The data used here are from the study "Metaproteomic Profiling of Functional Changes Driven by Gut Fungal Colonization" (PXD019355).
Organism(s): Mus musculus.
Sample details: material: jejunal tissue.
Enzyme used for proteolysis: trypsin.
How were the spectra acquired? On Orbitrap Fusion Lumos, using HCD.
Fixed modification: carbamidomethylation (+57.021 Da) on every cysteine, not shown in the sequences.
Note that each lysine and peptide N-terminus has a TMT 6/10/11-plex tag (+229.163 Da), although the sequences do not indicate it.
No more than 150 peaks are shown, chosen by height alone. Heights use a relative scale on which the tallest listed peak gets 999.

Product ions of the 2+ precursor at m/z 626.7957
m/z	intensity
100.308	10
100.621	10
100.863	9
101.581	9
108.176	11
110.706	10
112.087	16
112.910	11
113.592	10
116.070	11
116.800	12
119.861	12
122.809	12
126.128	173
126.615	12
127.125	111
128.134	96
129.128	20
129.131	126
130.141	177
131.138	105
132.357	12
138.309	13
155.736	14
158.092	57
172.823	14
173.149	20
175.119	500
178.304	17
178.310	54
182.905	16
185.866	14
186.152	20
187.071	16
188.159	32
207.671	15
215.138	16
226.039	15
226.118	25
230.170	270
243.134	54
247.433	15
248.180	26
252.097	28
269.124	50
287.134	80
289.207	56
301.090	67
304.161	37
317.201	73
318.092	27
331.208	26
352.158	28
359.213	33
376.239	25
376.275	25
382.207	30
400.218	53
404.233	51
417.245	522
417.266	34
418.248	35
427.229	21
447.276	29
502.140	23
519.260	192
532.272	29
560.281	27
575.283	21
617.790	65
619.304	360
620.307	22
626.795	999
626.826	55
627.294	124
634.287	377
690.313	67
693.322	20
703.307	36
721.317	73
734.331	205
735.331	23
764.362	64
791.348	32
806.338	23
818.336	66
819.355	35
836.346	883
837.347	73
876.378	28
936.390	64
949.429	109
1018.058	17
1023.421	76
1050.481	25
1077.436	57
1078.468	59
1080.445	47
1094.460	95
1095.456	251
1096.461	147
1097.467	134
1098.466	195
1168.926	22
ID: SSDDSDLER (99%)
Precursor mass error: -1.1 ppm | Intensity explained: 74% | Bond coverage: 8 of 8 | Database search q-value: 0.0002 | Protein match: Vasodilator-stimulated phosphoprotein (Vasp, P70460) | Precursor neutral mass: 1251.577 Da | Cleavage: one end was not made by the enzyme
Fragment matches: 626.795: precursor^2 | 836.346: b6 | 417.245: y3 | 175.119: y1 | 634.287: b4 | 619.304: y5 | 230.170: intact tag | 734.331: y6 | 519.260: b3 | 130.141: reporter ion | 126.128: reporter ion | 129.131: reporter ion | 627.294: precursor^2 13C | 127.125: reporter ion | 949.429: b7 | 131.138: reporter ion | 128.134: reporter ion | 287.134: y2-NH3 | 317.201: b1 | 721.317: b5 | 837.347: b6 13C | 818.336: b6-H2O | 617.790: precursor-H2O^2 | 936.390: y8 | 1078.468: b8 | 158.092: y1-NH3 | 289.207: a1 | 243.134: internal-LE | 400.218: y3-NH3 | 404.233: b2 | 304.161: y2 | 703.307: b5-H2O | 418.248: y3 13C | 532.272: y4 | 318.092: internal-SDD | 1050.481: a8 | 376.239: a2 | 735.331: y6 13C | 620.307: y5 13C | 693.322: a5 | 129.128: reporter ion | 112.087: Imm-R-NH3 | 215.138: internal-LE-CO